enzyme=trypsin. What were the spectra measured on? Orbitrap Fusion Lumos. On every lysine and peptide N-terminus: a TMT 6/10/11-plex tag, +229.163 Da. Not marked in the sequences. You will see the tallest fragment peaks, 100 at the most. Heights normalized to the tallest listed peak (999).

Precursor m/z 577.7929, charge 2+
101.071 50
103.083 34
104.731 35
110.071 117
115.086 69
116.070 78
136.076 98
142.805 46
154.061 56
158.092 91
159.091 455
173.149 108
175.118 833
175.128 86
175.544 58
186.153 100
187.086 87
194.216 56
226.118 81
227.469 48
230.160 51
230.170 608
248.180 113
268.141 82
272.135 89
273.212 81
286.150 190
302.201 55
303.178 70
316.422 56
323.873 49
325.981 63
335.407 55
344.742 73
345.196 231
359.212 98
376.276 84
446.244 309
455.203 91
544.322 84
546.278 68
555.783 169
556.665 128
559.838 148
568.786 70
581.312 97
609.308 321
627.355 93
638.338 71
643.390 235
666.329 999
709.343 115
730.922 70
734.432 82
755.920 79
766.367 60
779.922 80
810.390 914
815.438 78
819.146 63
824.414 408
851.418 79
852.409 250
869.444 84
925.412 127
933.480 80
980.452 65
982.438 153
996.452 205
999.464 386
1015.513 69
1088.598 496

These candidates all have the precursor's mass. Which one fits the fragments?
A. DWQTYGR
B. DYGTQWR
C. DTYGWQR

It is C, DTYGWQR.

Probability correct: 0.99
Marked peaks: y1 +R 175.118, y2 +Q 303.178, y4 +GW 546.278, y5 +Y 709.343, y6 +T 810.390, b1 +D 345.196, b2 +T 446.244, b3 +Y 609.308, b4 +G 666.329, b5 +W 852.409, y1-NH3 158.092, y2-NH3 286.150, a3 581.312, a4 638.338, a5 824.414, precursor-H2O²⁺ 568.786, immonium Q 101.071, immonium Y 136.076, immonium W 159.091, cleaved tag 230.170